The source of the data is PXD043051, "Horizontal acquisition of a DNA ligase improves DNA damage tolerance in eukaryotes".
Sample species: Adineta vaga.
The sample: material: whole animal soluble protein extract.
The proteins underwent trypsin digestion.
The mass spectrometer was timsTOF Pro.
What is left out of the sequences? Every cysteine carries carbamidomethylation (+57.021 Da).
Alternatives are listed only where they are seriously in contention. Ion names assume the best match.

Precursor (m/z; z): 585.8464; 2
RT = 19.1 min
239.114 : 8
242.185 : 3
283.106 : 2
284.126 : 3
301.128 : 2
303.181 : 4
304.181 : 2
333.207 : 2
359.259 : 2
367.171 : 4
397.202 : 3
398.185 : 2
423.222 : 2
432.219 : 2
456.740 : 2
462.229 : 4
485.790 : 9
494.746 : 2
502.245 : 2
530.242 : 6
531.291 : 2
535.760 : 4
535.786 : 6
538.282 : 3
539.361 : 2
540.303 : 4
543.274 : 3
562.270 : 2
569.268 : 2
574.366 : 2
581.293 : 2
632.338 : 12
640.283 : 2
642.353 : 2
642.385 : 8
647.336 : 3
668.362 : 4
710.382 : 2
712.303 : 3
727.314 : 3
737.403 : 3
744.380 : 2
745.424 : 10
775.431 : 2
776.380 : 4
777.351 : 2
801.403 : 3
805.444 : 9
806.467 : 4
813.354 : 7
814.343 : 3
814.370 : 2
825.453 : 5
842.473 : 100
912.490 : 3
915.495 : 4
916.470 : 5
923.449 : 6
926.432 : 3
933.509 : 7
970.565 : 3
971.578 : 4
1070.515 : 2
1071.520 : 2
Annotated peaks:
  242.185 int LK
  303.181 y2
  432.219 y3
  485.790 y8 2+
  531.291 y4
  539.361 b5
  540.303 int PLTVE
  632.338 y5
  668.362 int PLTVEQ
  745.424 y6
  825.453 y7-NH3
  842.473 y7
  970.565 y8
Rank 1: SLKPLTVEQR
Reliability: very strong, 99%
Other possibilities: -
Mass error: +1.2 ppm
Neutral mass: 1169.678 Da
Order not fixed by the main ion series: S1-L2, Q9-R10